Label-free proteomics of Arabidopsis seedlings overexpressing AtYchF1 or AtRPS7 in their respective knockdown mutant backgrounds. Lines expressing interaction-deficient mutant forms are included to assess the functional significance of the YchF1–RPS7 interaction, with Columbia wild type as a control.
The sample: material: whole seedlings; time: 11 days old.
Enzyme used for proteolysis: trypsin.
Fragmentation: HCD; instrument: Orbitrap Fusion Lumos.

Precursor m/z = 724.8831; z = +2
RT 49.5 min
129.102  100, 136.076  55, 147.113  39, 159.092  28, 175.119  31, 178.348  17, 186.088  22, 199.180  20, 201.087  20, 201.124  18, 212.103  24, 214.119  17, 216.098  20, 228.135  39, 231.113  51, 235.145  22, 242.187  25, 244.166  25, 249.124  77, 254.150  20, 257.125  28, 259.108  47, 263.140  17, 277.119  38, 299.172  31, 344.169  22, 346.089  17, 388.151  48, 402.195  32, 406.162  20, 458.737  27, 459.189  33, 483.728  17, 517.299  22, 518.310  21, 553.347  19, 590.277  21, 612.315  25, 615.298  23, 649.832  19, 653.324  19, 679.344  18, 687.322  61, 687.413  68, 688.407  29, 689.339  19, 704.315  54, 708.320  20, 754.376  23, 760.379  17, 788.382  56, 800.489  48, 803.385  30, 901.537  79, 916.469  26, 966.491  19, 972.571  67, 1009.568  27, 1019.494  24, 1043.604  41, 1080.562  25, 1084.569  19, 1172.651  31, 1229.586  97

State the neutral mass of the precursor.
Neutral mass = 2 × (m/z − 1.00728) = 1447.752 Da.

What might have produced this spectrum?
EFEAATIGLEQLK - 99%

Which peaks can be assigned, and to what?
y1 at 147.113 | y4 at 517.299 | y6 at 687.413 | y7 at 800.489 | y8 at 901.537 | y9 at 972.571 | y10 at 1043.604 | y11 at 1172.651 | b2 at 277.119 | b3 at 406.162 | y1-18 at 129.102 | y2-18 at 242.187 | b2-18 at 259.108 | b3-18 at 388.151 | b4-18 at 459.189 | a2 at 249.124

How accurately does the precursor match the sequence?
m/z (calc) = 724.8852; error = -2.9 ppm.